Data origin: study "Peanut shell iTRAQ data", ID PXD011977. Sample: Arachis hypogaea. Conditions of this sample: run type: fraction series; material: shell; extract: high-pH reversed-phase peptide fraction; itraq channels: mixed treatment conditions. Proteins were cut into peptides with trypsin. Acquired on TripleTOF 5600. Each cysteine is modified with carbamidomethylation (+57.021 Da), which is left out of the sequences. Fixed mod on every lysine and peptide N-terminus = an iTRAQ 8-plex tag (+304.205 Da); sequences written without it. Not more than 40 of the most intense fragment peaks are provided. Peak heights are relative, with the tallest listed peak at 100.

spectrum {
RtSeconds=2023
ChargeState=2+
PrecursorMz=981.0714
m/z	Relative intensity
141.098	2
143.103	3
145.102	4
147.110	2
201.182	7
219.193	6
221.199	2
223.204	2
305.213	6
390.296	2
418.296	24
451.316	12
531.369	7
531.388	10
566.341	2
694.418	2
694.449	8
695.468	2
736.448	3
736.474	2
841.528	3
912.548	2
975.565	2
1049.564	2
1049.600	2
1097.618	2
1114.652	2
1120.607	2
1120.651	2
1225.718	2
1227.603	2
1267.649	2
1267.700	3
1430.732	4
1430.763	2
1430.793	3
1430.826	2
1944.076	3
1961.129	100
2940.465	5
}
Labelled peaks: 1961.13 = p, 418.30 = b1, 451.32 = y1, 531.39 = b2, 694.45 = b3, 305.21 = cleaved tag, 841.53 = b4, 1267.70 = y9, 736.45 = y4, 912.55 = b5, 1120.61 = y8, 1430.76 = y10, 390.30 = a1, 1097.62 = b7, 1049.60 = y7, 566.34 = y2
Proposed sequence: LIYFAGQQGLDK
Reliability: firm, 99%
Close rivals: nothing close
Chemical formula: C77[13C]14H145N21[15N]2O24
Calculated monoisotopic mass: 1960.1243 Da
Mass error: +2.0 ppm
Matched intensity: 72%
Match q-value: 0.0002
Protein: DSBA-like thioredoxin domain-containing protein (Ahy_A04g017460, A0A445DB42)